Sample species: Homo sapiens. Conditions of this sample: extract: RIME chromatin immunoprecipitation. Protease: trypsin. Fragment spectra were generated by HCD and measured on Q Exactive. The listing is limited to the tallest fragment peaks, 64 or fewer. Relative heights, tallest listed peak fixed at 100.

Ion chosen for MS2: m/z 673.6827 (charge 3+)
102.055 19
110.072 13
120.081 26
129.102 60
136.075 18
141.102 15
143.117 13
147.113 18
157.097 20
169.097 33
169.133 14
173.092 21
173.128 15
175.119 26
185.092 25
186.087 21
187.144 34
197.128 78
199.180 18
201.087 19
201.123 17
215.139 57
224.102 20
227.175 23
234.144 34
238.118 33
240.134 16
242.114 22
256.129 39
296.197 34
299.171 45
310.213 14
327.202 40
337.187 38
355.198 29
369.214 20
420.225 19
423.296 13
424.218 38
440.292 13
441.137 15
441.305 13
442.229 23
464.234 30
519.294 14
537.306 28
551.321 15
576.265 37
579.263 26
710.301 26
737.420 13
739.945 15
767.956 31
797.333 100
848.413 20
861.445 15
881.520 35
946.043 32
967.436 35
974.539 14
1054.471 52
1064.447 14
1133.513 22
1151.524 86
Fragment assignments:
ion	m/z
y(1)	147.113
y(2)	234.144
y(4)	464.234
y(5)	579.263
y(6)	710.301
y(7)	797.333
y(9)	967.436
y(10)	1054.471
y(11)	1151.524
y(11)^2	576.265
b(2)	215.139
y(1)-H2O	129.102
y(3)-H2O^2	173.092
y(11)-H2O	1133.513
b(2)-H2O	197.128
b(3)-H2O	296.197
b(6)-H2O	551.321
b(8)-H2O	737.420
a(2)	187.144
internal-PA-CO	141.102
internal-PS-CO	157.097
internal-PA	169.097
internal-TV-CO	173.128
internal-PS	185.092
internal-TV	201.123
internal-PSG-H2O	224.102
internal-PAS-H2O	238.118
internal-PSG	242.114
internal-PAS	256.129
internal-VPAS	355.198
internal-TVPA	369.214
internal-PASVS	442.229
imm E	102.055
Proposed sequence: LTVPASVSLPSGISMDTESK (99%)
Modifications: none
Formula: C86H147N21O32S
Theoretical neutral mass: 2018.0242 Da
Intensity explained: 62%
Backbone bonds with an ion: 10 of 19
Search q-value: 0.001
Source protein: Zinc finger protein 384 (ZNF384, Q8TF68)
Specificity: one end was not made by the enzyme
Order taken from the database: L1-T2, V3-L9, G12-I13, T17-E18